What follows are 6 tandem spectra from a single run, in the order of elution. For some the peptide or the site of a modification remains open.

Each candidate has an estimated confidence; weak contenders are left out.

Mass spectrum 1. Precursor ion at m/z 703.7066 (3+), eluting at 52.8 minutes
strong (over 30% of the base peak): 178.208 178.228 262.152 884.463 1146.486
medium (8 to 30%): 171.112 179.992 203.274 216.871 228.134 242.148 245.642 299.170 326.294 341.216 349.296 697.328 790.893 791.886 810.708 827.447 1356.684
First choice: VAGALVQNTEK(gg)GPNAEQLR 90%
Interpreted peaks: y7 (827.45) | y8 (884.46) | y11 (1356.68) | b2 (171.11) | b3 (228.13) | b4 (299.17) | y13-H2O++ (790.89) | int. GAL (242.15) | int. LVQ (341.22)

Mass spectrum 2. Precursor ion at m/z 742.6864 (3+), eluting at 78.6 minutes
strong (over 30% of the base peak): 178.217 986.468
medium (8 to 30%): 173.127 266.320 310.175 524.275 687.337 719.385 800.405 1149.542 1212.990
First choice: ASAYEALEK(gg)YPMAYVDYK 90%
Interpreted peaks: y2 (310.18) | y4 (524.28) | y5 (687.34) | y8 (986.47) | y9 (1149.54)

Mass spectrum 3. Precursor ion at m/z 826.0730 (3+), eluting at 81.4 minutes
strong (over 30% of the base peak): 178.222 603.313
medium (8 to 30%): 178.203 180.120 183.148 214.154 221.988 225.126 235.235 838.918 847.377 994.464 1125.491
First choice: QLQAETEPIVK(gg)MFEDPETTR 90%
Interpreted peaks: y5 (603.31) | y7 (847.38) | y8 (994.46) | y9 (1125.49) | y13++ (838.92) | b2-NH3 (225.13) | a2 (214.15)

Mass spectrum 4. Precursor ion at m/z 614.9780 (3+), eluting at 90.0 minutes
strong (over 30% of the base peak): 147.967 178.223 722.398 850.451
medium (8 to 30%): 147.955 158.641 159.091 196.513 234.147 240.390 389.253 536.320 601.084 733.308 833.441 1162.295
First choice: FQDNLDFIQWFK(gg)K 75% / FQDNLDFIQWFKK(gg) 10%
Interpreted peaks for the first candidate: y2 (389.25) | y3 (536.32) | y4 (722.40) | y5 (850.45) | b6 (733.31) | y5-NH3 (833.44) | Imm-W (159.09)

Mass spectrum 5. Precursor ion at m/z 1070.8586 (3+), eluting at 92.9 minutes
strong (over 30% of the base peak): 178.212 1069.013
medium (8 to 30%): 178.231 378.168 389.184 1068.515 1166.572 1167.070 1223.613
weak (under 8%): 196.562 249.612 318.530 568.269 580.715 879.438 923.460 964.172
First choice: VDYIM(ox)QLPVPMDAALNK(gg)EELLEYEEK 60%
Interpreted peaks: y4 (568.27) | y7 (923.46) | y17++ (1068.52) | y19++ (1166.57) | b3 (378.17) | b7 (879.44) | int. IM(ox)Q (389.18) | y17++ isotope (1069.01) | y19++ isotope (1167.07)

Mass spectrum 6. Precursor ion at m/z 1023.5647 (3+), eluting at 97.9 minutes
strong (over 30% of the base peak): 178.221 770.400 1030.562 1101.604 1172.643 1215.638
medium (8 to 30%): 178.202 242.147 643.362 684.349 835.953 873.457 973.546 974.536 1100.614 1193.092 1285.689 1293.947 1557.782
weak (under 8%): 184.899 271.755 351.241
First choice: APFPLYALQVDPSTGLLIAAGGGGAAK(gg)TGIK 80% / APFPLYALQVDPSTGLLIAAGGGGAAKTGIK(gg) 5%
Interpreted peaks for the first candidate: y10 (973.55) | y11 (1030.56) | y12 (1101.60) | y13 (1172.64) | y14++ (643.36) | b10 (1100.61) | b11 (1215.64) | b15 (1557.78)

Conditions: Sample species: Homo sapiens. The sample: strain: HEK293T; material: cells; genotype: mysterin ATPase mutant (K2426A/K2775A) overexpression; extract: K-ε-GG ubiquitin remnant peptide enrichment. Proteolysis: trypsin. The instrument was Orbitrap Fusion Lumos, and the fragmentation method was HCD.